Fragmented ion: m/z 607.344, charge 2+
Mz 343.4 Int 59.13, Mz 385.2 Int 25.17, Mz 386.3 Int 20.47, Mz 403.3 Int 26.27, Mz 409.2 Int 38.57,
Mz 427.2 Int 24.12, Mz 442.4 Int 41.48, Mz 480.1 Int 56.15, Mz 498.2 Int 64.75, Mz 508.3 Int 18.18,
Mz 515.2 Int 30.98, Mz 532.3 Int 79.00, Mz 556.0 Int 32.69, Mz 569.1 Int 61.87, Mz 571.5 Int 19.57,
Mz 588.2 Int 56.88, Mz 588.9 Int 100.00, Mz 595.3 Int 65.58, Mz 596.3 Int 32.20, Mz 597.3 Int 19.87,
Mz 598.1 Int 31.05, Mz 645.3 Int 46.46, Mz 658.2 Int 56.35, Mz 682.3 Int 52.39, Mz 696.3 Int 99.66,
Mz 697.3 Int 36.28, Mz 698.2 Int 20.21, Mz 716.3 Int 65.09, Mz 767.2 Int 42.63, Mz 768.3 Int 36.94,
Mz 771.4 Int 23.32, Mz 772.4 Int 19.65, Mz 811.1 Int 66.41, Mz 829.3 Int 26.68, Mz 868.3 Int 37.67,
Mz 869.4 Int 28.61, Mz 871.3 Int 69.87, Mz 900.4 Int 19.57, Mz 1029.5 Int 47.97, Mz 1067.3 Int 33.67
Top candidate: ALAEIALEQQK [very high, 99%]
PTMs: none | Monoisotopic mass: 1212.6714 Da | Share of listed intensity explained: 29% | From protein: Os06g0730800 protein (Os06g0730800, B9FR11) | Order not fixed by the main ion series: A1-L2, A3-E4, Q9-K11
Fragment ions: [(532.3, "y4"), (716.3, "y6"), (498.2, "b5"), (682.3, "b7"), (1029.5, "y9"), (645.3, "y5"), (598.1, "parent-H2O++"), (515.2, "y9++ or y4-NH3"), (829.3, "y7"), (403.3, "y3"), (385.2, "b4 or y3-H2O")]

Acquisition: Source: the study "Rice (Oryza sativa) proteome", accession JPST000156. This one is from Oryza sativa. Experimental condition: material: undifferentiated cultured cells; extract: tryptic digest; fraction: SCX fraction 2. Proteolytic enzyme: trypsin. Data were collected on LTQ Orbitrap. Expect fragment mass errors of up to 0.5 m/z.